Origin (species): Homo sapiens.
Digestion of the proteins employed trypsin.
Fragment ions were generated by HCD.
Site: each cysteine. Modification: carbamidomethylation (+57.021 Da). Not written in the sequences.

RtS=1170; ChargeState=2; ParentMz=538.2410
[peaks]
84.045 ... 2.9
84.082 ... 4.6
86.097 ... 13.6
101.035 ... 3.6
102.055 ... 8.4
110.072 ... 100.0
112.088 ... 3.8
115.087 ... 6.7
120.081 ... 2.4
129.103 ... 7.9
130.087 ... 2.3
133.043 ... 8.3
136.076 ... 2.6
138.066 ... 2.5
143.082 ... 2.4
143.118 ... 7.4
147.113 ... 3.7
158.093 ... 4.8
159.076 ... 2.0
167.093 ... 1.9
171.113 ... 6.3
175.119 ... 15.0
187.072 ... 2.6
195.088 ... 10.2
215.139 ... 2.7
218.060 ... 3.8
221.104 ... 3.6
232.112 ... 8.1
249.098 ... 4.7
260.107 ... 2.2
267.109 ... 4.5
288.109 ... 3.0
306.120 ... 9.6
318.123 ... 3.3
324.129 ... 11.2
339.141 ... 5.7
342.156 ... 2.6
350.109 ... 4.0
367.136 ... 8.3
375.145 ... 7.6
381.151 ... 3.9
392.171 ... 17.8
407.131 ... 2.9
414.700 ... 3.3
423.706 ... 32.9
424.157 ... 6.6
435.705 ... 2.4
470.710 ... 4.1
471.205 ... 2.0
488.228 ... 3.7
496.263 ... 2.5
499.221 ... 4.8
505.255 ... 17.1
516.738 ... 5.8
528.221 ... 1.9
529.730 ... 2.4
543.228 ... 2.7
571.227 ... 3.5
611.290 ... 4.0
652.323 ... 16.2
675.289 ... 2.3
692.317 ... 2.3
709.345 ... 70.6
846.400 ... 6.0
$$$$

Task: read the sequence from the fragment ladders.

The precursor has m/z 538.2410 and charge 2+, which gives a neutral mass of 1074.467 Da.

We read the y series from the C-terminus, starting from water plus a proton (19.018):
y1 175.119: +156.101 = R
y3 392.171: +217.052 = a gap that could be C(+57.02) + G
y4 505.255: +113.084 = L/I
y5 652.323: +147.068 = F
y6 709.345: +57.022 = G
y7 846.400: +137.055 = H
Intact peptide (MH+) less the final y ion: 229.07 = a gap that could be D + N

b ladder as read from the N-terminus, with a proton (1.007) as the base:
b1 101.035: +100.028 = G with the terminal +43.01
b3 367.136: +266.101 = a gap that could be E + H
b4 424.157: +57.021 = G
b5 571.227: +147.070 = F

Between the cleavages of b 101.035 and y 846.400, by the precursor mass: 129.05 = E

What the steps support is [Carbamyl]-GEHGFL[217.052]R; they leave the rest open. Leu and Ile weigh the same, so both are written L.

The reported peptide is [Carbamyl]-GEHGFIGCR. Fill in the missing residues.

- GC[Carbamidomethyl]: calculated 217.052, observed 217.052
The peptide's calculated mass is 1074.467 Da.

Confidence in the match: 99%
Fragment annotation: immonium E-18 84.045 | immonium L/I 86.097 | b1 101.035 | immonium E 102.055 | immonium H 110.072 | immonium R-17 112.088 | immonium F 120.081 | immonium C(cam) 133.043 | IG-28 internal 143.118 | y1-17 158.093 | HG-28 internal 167.093 | IG internal 171.113 | y1 175.119 | HG internal 195.088 | GC internal 218.060 | EH-18 internal 249.098 | EH internal 267.109 | EHG-18 internal 306.120 | y2-17 318.123 | EHG internal 324.129 | a3 339.141 | HGF internal 342.156 | b3 367.136 | y3-17 375.145 | y3 392.171 | y7^2 423.706 | b4 424.157 | y8^2 488.228 | y4 505.255 | precursor-17^2 529.730 | a5 543.228 | b5 571.227 | y5 652.323 | y6-17 692.317 | y6 709.345 | y7 846.400